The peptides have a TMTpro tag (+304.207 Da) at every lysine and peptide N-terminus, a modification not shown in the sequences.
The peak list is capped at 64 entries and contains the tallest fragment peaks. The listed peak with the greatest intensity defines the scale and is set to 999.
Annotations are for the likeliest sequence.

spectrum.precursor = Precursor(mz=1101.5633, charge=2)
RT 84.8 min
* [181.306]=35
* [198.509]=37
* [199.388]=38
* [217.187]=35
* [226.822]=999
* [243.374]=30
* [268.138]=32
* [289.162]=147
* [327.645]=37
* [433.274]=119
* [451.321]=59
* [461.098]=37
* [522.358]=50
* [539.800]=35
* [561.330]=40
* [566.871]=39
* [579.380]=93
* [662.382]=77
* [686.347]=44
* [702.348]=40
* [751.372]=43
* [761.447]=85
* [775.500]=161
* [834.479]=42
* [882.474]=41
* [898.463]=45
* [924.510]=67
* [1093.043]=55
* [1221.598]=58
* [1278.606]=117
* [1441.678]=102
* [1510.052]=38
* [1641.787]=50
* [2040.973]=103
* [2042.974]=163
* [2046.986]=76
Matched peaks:
289.162  y2 +NR
751.372  y6
1221.598  y10
1278.606  y11 +G
1441.678  y12 +Y
1641.787  y14 +TV
433.274  b1 +Q
561.330  b2 +Q
662.382  b3 +T
761.447  b4 +V
924.510  b5 +Y
1093.043  prec-17(2+)
Best candidate: QQTVYGPLMEYIADNR [secure, 99%]
Modifications: only the fixed ones | Explained intensity: 29% | Cleavages seen: 8 of 15 | Measured neutral mass: 2201.112 Da | Residues whose order the peaks leave open: P7-E10, Y11-D14, N15-R16

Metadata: Proteins were proteolysed with trypsin. The instrument was Orbitrap Fusion Lumos.